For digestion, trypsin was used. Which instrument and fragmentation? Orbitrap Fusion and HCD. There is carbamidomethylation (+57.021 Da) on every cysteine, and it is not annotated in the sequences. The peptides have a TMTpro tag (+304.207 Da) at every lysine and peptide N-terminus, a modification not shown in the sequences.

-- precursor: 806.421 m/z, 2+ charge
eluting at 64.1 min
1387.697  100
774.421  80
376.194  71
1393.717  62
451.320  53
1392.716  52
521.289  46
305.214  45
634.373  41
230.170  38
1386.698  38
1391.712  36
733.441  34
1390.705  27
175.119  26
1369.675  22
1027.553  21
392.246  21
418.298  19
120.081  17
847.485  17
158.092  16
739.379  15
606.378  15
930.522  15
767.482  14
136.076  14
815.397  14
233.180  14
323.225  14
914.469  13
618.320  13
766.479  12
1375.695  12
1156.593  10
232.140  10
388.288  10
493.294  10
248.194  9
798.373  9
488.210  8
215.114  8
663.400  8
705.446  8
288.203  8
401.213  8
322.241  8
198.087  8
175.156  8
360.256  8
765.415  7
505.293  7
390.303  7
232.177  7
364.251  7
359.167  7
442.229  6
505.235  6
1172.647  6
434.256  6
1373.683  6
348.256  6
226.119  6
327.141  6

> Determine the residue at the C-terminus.
Arginine, i.e. R.

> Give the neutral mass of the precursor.
Evaluating 2 × (m/z − 1.00728) gives 1610.827 Da.

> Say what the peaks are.
175.119 (y1 +R); 232.140 (y2 +G); 376.194 (y4 +GS); 505.235 (y5 +E); 618.320 (y6 +L); 392.246 (b1 +S); 521.289 (b2 +E); 634.373 (b3 +I); 733.441 (b4 +V); 847.485 (b5 +N); 158.092 (y1-NH3); 215.114 (y2-NH3); 359.167 (y4-NH3); 488.210 (y5-NH3); 815.397 (y8-CH4SO); 914.469 (y9-CH4SO); 1027.553 (y10-CH4SO); 1156.593 (y11-CH4SO); 930.522 (b6-CH4SO); 1172.647 (b8-CH4SO); 364.251 (a1); 493.294 (a2); 606.378 (a3); 705.446 (a4); 774.421 (parent-CH4SO^2+); 305.214 (intact tag)

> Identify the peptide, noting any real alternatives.
SEIVNM(ox)LEGSGR
How sure: very high, 99%

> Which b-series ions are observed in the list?
b1, b2, b3, b4 and b5.